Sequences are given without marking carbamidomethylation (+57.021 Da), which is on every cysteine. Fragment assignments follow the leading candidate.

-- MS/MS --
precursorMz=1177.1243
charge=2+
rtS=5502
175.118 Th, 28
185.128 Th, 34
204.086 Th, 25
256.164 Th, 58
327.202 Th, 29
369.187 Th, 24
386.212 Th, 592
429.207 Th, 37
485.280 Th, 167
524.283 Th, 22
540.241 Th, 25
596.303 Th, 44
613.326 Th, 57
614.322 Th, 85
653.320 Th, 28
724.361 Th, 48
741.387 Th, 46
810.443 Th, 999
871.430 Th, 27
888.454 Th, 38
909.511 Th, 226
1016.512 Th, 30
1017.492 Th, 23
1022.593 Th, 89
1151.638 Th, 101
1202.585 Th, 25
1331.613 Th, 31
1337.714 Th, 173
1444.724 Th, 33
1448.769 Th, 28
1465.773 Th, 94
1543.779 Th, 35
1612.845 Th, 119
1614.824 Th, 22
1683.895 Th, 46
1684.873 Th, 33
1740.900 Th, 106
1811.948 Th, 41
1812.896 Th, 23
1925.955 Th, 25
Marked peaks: {"810.44": "y8", "386.21": "y4", "909.51": "y9", "1337.71": "y12", "485.28": "y5", "1612.85": "y14", "1740.90": "y16", "1151.64": "y11", "1465.77": "y13", "1022.59": "y10", "614.32": "y6", "256.16": "b3", "613.33": "b7", "724.36": "b9-NH3", "741.39": "b9", "596.30": "b7-NH3", "1811.95": "y17", "888.45": "b10", "1543.78": "b15", "185.13": "b2", "1444.72": "b14", "1016.51": "b11", "327.20": "b4", "653.32": "b8-NH3", "175.12": "y1", "871.43": "b10-NH3", "1202.59": "b12", "369.19": "y4-NH3", "524.28": "b6-H2O"}
First choice: AIAATNAGAFQWEIVPVEVPGGR - 99%
Precursor error: +4.8 ppm
Explained intensity: 91%
Cleavages seen: 16 of 22
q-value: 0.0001

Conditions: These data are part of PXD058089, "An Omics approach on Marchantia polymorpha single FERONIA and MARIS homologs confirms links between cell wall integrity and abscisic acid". In terms of species, the sample is from Marchantia polymorpha. Proteolysis was carried out with trypsin. MS/MS on Q Exactive Plus, fragmentation by HCD.